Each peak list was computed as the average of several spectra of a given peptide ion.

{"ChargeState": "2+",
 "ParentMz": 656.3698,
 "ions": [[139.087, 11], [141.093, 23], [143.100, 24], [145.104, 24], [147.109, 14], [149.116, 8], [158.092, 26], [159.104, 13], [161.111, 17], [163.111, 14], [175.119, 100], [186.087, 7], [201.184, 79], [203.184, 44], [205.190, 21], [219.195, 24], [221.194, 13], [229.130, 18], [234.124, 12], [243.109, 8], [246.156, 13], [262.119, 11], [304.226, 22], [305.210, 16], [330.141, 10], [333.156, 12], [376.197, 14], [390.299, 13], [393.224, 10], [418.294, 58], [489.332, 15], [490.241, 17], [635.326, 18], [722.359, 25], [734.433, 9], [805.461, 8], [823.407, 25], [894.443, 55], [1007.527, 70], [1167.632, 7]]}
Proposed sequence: [iTRAQ8plex]-LATSGANFAR (almost certain)
Modifications: an iTRAQ 8-plex tag on the N-terminus
Matched intensity: 53%
Order taken from the database: A6-N7
Marked peaks:
158.092 y1-NH3
175.119 y1
186.087 internal-AN
229.130 y2-NH3
234.124 internal-NF-CO
243.109 internal-GAN
246.156 y2
262.119 internal-NF
305.210 tag ion
330.141 internal-SGAN
333.156 internal-ANF
376.197 y3-NH3
390.299 a1
393.224 y3
418.294 b1
489.332 b2
490.241 y4-NH3
635.326 y6
722.359 y7
734.433 b5
823.407 y8
894.443 y9

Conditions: Sample species: Arabidopsis thaliana. The experiment used HCD for fragmentation.